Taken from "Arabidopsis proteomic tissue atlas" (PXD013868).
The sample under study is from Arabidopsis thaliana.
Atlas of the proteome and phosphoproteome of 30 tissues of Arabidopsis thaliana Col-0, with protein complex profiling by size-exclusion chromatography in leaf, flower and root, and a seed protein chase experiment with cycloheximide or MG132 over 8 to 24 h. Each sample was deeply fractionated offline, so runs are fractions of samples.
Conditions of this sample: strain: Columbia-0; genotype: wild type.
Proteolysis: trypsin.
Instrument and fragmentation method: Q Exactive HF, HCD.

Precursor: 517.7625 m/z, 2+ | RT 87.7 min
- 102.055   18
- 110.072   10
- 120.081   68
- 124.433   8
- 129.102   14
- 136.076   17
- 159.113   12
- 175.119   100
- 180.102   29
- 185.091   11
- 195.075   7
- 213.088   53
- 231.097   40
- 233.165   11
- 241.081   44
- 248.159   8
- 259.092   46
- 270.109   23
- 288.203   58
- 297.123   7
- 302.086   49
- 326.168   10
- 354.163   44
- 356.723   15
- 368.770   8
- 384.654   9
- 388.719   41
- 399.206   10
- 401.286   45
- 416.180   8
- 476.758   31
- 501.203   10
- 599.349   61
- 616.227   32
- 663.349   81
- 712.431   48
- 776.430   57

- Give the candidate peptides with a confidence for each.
  EELM[Oxidation]DLIR
Certainty: high, 98%

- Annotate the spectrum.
  102.055 = a1; 175.119 = y1; 231.097 = a2; 241.081 = b2-H2O; 259.092 = b2; 288.203 = y2; 354.163 = b3-H2O; 356.723 = y6-CH4SO++; 388.719 = y6++; 401.286 = y3; 501.203 = b4-H2O; 599.349 = y5-CH4SO; 616.227 = b5-H2O; 663.349 = y5; 712.431 = y6-CH4SO; 776.430 = y6

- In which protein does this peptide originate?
  Potassium transporter 4 (POT4, Q9LD18), residues 719 to 726; the same sequence is also encoded elsewhere (other genes: 3).

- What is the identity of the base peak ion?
  It is y1 at m/z 175.119: the last residue (R), charge 1+.

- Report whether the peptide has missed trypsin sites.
  It has none.